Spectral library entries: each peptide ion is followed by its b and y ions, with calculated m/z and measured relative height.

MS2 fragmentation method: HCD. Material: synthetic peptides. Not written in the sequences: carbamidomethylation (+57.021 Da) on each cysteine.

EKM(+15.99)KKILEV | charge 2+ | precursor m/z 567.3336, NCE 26
118.086:4 <y1>
247.129:12 <y2>
258.145:5 <b2>
360.213:10 <y3>
405.180:4 <b3>
438.765:5 <y7++>
444.273:16 <b7++>
502.812:29 <y8++>
508.794:100 <b8++>
601.392:10 <y5>
729.487:11 <y6>
774.454:16 <b6>
876.522:25 <y7>
887.538:31 <b7>
1016.581:5 <b8>

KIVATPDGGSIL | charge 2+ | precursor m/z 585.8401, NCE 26
132.102:26 <y1>
242.186:3 <b2>
245.186:19 <y2>
341.255:14 <b3>
391.724:2 <b8++>
412.292:16 <b4>
420.235:3 <b9++>
463.751:15 <b10++>
513.340:45 <b5>
520.293:4 <b11++>
658.341:55 <y7>
725.419:5 <b7>
759.388:12 <y8>
782.441:3 <b8>
830.425:5 <y9>
839.462:11 <b9>
926.494:100 <b10>
929.494:2 <y10>
1039.578:36 <b11>

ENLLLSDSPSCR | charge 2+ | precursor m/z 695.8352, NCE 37
175.119:11 <y1>
244.093:82 <b2>
335.150:2 <y2>
357.177:46 <b3>
422.182:2 <y3>
470.261:5 <b4>
519.234:19 <y4>
606.266:100 <y5>
721.293:14 <y6>
808.325:58 <y7>
921.409:59 <y8>
1034.494:23 <y9>
1147.578:5 <y10>

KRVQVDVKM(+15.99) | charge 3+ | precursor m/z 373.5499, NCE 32
166.053:90 <y1>
192.640:24 <b3++>
256.669:7 <b4++>
285.203:10 <b2>
294.148:100 <y2>
363.716:21 <b6++>
384.272:21 <b3>
393.217:45 <y3>
495.774:3 <y8++>
508.244:41 <y4>
512.330:24 <b4>
607.312:10 <y5>
611.399:3 <b5>
726.426:79 <b6>
825.494:17 <b7>

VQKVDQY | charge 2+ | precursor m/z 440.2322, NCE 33
182.081:100 <y1>
228.134:34 <b2>
285.666:5 <b5++>
310.140:11 <y2>
349.695:5 <b6++>
356.229:39 <b3>
425.167:6 <y3>
455.298:13 <b4>
524.235:5 <y4>
570.325:11 <b5>
652.330:63 <y5>
698.383:8 <b6>
780.389:29 <y6>

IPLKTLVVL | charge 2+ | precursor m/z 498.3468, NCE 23
132.102:24 <y1>
211.144:7 <b2>
231.170:30 <y2>
324.228:1 <b3>
330.239:1 <y3>
383.265:13 <b7++>
432.799:43 <b8++>
441.805:100 <y8++>
553.371:2 <b5>
666.455:5 <b6>
672.465:3 <y6>
765.523:65 <b7>
785.549:15 <y7>
864.592:41 <b8>
882.602:22 <y8>

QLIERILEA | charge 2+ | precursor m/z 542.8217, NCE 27
219.098:19 <y2>
242.150:29 <b2>
332.182:7 <y3>
355.234:13 <b3>
377.235:3 <b6++>
422.250:6 <y7++>
433.777:3 <b7++>
445.266:1 <y4>
498.298:15 <b8++>
601.367:15 <y5>
640.378:3 <b5>
730.409:51 <y6>
753.462:8 <b6>
843.493:100 <y7>
866.546:24 <b7>
956.578:12 <y8>
995.588:3 <b8>

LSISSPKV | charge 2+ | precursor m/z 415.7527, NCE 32
118.086:9 <y1>
201.123:45 <b2>
246.181:34 <y2>
343.234:100 <y3>
430.266:23 <y4>
517.298:54 <y5>
630.382:40 <y6>
713.419:2 <b7>
717.414:85 <y7>

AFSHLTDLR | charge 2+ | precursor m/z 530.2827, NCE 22
288.203:100 <y2>
377.714:15 <y6++>
421.230:38 <y7++>
494.764:15 <y8++>
504.278:15 <y4>
556.288:15 <b5>
617.362:15 <y5>
772.362:77 <b7>
841.453:15 <y7>

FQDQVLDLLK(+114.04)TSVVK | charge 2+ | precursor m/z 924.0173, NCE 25
147.113:9 <y1>
246.181:13 <y2>
276.134:32 <b2>
345.250:7 <y3>
391.161:11 <b3>
432.282:14 <y4>
519.220:23 <b4>
533.329:32 <y5>
618.288:39 <b5>
731.372:16 <b6>
775.467:39 <y6>
786.454:33 <y13++>
846.399:18 <b7>
850.483:6 <y14++>
850.965:6 <b14++>
888.551:37 <y7>
959.483:14 <b8>
1001.635:31 <y8>
1072.567:20 <b9>
1116.662:61 <y9>
1229.746:100 <y10>
1314.705:7 <b10>
1328.815:27 <y11>
1456.873:7 <y12>
1571.900:25 <y13>

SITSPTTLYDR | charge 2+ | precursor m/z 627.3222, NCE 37
175.119:56 <y1>
201.123:61 <b2>
290.146:6 <y2>
302.171:13 <b3>
334.174:2 <y5++>
389.203:1 <b4>
433.224:21 <y7++>
453.209:16 <y3>
566.293:18 <y4>
667.341:31 <y5>
768.389:32 <y6>
865.441:100 <y7>
952.473:40 <y8>
1053.521:74 <y9>